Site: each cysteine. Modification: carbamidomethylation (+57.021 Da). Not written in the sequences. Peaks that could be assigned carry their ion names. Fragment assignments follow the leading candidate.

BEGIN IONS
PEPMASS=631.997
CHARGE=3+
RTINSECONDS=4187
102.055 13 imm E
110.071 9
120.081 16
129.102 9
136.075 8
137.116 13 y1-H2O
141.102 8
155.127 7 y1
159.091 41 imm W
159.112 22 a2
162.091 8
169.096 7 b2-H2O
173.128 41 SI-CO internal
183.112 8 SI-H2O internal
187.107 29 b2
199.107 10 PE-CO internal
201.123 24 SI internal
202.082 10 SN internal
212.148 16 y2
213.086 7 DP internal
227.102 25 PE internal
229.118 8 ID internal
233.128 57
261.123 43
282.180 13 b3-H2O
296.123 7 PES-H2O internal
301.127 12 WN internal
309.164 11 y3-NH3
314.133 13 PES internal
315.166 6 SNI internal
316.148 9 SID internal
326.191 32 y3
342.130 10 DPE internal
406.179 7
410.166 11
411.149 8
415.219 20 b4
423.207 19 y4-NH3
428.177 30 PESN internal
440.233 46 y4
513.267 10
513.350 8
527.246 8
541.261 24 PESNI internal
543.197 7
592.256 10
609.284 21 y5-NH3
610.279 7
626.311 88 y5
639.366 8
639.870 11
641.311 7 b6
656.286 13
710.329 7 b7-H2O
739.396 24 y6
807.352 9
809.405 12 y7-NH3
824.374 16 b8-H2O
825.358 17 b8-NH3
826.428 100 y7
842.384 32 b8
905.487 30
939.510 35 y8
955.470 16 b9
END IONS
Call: VSIDPESNIISIWNNGK(+8), almost certain, 99%
Chemical formula: C77[13C]6H132N20[15N]2O28 | Monoisotopic mass: 1892.9723 Da | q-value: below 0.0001 | Protein's organism: Homo sapiens | Residues whose order the peaks leave open: V1-S2, I3-D4, P5-E6, S7-N8

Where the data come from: Sample organism: Homo sapiens. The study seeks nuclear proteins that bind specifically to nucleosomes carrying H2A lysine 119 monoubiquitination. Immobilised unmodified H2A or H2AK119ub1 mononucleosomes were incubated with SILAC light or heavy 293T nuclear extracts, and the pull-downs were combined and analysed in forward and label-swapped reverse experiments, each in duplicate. Experimental condition: strain: HEK293T; material: nuclear extract pull-down; extract: mononucleosome pull-down, in-gel digest; bait: H2AK119ub1 mononucleosome and unmodified H2A mononucleosome mixed. Protein cleavage by trypsin. Acquisition: HCD on Q Exactive.